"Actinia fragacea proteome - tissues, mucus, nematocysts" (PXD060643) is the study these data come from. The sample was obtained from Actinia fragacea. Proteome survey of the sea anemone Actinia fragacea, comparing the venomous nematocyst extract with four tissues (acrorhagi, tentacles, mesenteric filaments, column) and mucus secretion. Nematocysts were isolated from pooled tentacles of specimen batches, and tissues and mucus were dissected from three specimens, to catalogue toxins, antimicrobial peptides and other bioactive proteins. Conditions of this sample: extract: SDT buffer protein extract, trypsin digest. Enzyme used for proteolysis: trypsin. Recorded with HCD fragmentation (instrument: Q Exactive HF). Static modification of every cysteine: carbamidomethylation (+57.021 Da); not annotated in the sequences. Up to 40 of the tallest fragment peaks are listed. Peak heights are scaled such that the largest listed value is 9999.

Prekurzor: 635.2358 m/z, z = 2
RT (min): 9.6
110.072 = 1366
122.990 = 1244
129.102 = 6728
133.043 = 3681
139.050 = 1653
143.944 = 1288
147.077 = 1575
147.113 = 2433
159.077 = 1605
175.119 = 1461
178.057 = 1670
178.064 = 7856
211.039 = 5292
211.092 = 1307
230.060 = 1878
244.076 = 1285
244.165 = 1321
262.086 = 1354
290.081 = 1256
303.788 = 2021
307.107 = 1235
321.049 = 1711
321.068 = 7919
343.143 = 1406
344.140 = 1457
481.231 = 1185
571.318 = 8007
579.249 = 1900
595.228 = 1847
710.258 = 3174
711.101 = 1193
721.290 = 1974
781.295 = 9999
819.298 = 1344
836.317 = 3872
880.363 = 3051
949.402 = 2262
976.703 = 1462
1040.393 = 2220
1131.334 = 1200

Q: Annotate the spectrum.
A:
mz,ion
133.04,a1
147.08,y1
290.08,y2-NH3
307.11,y2
321.07,b2
721.29,y6
819.30,y7-NH3
836.32,y7
949.40,y8

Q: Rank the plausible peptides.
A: {"CCIDGDKNCQ": "secure, 99%"}